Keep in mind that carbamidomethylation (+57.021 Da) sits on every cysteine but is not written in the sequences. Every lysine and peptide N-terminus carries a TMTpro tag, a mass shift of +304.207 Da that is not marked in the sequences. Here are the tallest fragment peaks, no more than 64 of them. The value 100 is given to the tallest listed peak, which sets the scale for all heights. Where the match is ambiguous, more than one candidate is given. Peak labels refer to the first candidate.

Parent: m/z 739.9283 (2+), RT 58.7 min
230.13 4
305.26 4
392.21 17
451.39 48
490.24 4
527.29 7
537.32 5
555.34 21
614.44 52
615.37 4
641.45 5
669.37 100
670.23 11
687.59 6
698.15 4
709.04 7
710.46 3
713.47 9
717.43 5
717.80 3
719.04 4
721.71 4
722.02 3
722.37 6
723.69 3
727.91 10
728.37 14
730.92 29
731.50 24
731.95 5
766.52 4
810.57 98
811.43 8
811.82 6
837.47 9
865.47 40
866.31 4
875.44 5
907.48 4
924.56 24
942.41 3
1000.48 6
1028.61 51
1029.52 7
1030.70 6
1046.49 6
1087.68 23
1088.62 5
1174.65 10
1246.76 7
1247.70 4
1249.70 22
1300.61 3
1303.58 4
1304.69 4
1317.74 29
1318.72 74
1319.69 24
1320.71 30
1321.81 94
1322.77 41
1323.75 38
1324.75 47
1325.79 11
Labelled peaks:
451.39	y1+ +K
614.44	y2+ +Y
713.47	y3+ +V
810.57	y4+ +P
924.56	y5+ +N
1087.68	y6+ +Y
392.21	b1+ +S
555.34	b2+ +Y
669.37	b3+ +N
766.52	b4+ +P
865.47	b5+ +V
1028.61	b6+ +Y
907.48	y5-NH3+
537.32	b2-H2O+
527.29	a2+
641.45	a3+
837.47	a5+
730.92	parent-H2O++
615.37	y2+ isotope
670.23	b3+ isotope
811.43	y4+ isotope
866.31	b5+ isotope
1029.52	b6+ isotope
1088.62	y6+ isotope
Suggested sequence: SYNPVYK
Confidence: 0.99
PTMs: only the fixed ones
Precursor error: -0.4 ppm
Bonds covered: 6 of 6
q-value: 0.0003
Taxon: Streptomyces formicae
Stretches of unproven order: none

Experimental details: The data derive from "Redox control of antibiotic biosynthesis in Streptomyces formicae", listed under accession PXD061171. Source species: Streptomyces formicae. The sample: material: whole-cell biomass; medium: SFM agar; time: 5 days growth. The proteins were cleaved with trypsin. Instrument: Orbitrap Eclipse (fragmentation by CID). Fragment tolerance: 0.5 m/z.